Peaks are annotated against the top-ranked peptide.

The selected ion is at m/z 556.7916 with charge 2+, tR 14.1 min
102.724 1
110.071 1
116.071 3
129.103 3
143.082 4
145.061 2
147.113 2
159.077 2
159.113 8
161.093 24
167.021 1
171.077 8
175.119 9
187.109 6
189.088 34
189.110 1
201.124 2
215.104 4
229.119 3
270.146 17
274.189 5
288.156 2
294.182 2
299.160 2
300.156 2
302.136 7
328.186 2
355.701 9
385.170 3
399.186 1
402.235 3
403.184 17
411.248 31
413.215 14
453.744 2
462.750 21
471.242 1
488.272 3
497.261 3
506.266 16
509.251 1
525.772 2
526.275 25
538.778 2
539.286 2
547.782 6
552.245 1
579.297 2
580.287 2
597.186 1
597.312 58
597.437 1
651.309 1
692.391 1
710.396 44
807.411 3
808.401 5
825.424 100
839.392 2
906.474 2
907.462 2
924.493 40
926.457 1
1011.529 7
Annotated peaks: 175.12 y1, 274.19 y2, 411.25 y3, 526.28 y4, 597.31 y5, 299.16 y5++, 710.40 y6, 355.70 y6++, 825.42 y7, 413.22 y7++, 924.49 y8, 462.75 y8++, 1011.53 y9, 506.27 y9++, 189.09 b2, 288.16 b3, 403.18 b4, 839.39 b8, 509.25 y4-NH3, 579.30 y5-H2O, 580.29 y5-NH3, 692.39 y6-H2O, 807.41 y7-H2O, 808.40 y7-NH3, 906.47 y8-H2O, 907.46 y8-NH3, 453.74 y8-H2O++, 497.26 y9-H2O++, 171.08 b2-H2O, 270.15 b3-H2O, 385.17 b4-H2O, 161.09 a2, 547.78 parent-H2O++, 159.11 SV-CO internal, 187.11 SV internal, 201.12 DL-CO internal, 215.10 VD internal, 229.12 DL internal, 300.16 DLA internal, 302.14 SVD internal, 328.19 VDL internal, 110.07 immonium H
Top candidate: TSVDLADHVR (almost certain, 99%)
PTMs: none
Elemental formula: C46H77N15O17
Matched intensity: 93%
Bonds covered: 9 of 9
From protein: Phosphoenolpyruvate synthase (DVU_1833, Q72B07)
Residues the ladder does not order: none

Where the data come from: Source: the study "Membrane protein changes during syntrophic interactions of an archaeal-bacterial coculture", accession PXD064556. The study's record names Nitratidesulfovibrio vulgaris str. Hildenborough and Methanococcus maripaludis S2. The sample: material: whole cells; medium: CCMA medium, anaerobic, 37 °C; time: stationary phase. The proteins underwent trypsin digestion. Fragmentation: HCD; instrument: Orbitrap Exploris 480.